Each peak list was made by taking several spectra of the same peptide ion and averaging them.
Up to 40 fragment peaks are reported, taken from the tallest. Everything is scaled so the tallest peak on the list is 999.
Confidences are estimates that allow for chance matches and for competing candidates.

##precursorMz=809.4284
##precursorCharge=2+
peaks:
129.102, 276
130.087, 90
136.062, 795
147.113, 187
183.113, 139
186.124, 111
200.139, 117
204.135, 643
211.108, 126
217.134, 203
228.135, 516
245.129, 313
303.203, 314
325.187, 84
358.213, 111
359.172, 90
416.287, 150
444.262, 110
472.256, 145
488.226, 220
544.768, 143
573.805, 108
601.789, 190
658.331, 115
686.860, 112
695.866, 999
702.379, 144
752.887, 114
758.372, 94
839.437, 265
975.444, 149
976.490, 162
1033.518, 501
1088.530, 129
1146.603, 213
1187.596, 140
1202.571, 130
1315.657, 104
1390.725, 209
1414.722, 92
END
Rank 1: LNPFIGHHNGDIVGK, 99%
Modified residues: none | Molecular formula: C73H112N22O20 | Calculated mass: 1616.8423 Da | Bond coverage: 12 of 14 | Source protein: Aspartate ammonia-lyase (aspA, P0AC38) | Residues the ladder does not order: N9-D11
Peaks accounted for: 695.866 is y13++ | 204.135 is y2 | 228.135 is b2 | 1033.518 is y10 | 303.203 is y3 | 245.129 is int PF | 129.102 is y1-H2O | 839.437 is y8 | 1146.603 is y11 | 1390.725 is y13 | 217.134 is int PF-CO | 601.789 is b11++ | 147.113 is y1 | 976.490 is y9 | 416.287 is y4 | 472.256 is b4 | 702.379 is y7 | 1202.571 is b11 | 211.108 is b2-NH3 | 200.139 is a2 | 658.331 is b12++ | 752.887 is y14++ | 686.860 is y13-H2O++ | 358.213 is int PFI | 186.124 is y2-H2O | 444.262 is a4 | 573.805 is y11++ | 1315.657 is b12 | 1414.722 is b13 | 130.087 is y1-NH3 | 359.172 is int NPF | 325.187 is b3

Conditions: Source species: Escherichia coli. The peptide ions were fragmented by HCD.